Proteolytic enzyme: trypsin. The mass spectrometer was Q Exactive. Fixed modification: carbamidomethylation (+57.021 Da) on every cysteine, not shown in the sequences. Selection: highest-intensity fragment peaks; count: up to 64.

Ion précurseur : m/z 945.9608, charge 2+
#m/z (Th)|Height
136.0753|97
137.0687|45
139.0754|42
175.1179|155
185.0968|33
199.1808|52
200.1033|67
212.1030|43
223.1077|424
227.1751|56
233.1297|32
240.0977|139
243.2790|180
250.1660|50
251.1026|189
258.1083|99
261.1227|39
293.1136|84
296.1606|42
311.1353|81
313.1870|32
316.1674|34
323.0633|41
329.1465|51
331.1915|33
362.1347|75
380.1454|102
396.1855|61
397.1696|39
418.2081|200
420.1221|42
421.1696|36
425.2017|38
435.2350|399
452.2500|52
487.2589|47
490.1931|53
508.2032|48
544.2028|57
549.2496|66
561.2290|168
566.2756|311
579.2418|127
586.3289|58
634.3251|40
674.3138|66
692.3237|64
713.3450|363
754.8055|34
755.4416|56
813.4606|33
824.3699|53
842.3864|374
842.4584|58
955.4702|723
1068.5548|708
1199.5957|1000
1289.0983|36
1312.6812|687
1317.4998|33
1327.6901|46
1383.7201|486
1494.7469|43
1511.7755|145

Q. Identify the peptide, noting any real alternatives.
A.
#1 SYEQALMILEFMPYR	0.99

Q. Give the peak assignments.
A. 136.0753 Imm-Y, 175.1179 y1, 199.1808 internal IL-CO, 200.1033 internal QA, 223.1077 a2, 227.1751 internal IL, 233.1297 internal PY-CO, 240.0977 internal EQ-H2O, 251.1026 b2, 258.1083 internal EQ, 261.1227 internal PY, 293.1136 internal YE, 311.1353 internal EQA-H2O, 313.1870 internal QAL, 316.1674 internal ALM, 329.1465 internal EQA, 362.1347 b3-H2O, 380.1454 b3, 418.2081 y3-NH3, 421.1696 internal YEQ, 435.2350 y3, 487.2589 internal MILE, 490.1931 b4-H2O, 508.2032 b4, 549.2496 y4-NH3, 561.2290 b5-H2O, 566.2756 y4, 579.2418 b5, 674.3138 b6-H2O, 692.3237 b6, 713.3450 y5, 824.3699 y6-H2O, 842.3864 y6, 955.4702 y7, 1068.5548 y8, 1199.5957 y9, 1312.6812 y10, 1383.7201 y11, 1494.7469 y12-NH3, 1511.7755 y12

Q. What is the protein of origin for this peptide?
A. Large ribosomal subunit protein uL22c (rpl22, Q6YXK7, Physcomitrium patens), residues 35 to 49.

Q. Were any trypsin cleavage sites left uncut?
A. Zero missed sites.

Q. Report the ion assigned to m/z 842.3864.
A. Ion y6 is the peak at m/z 842.3864: the last 6 residues (EFMPYR), charge 1+.

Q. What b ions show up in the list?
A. b2, b3, b4, b5 and b6.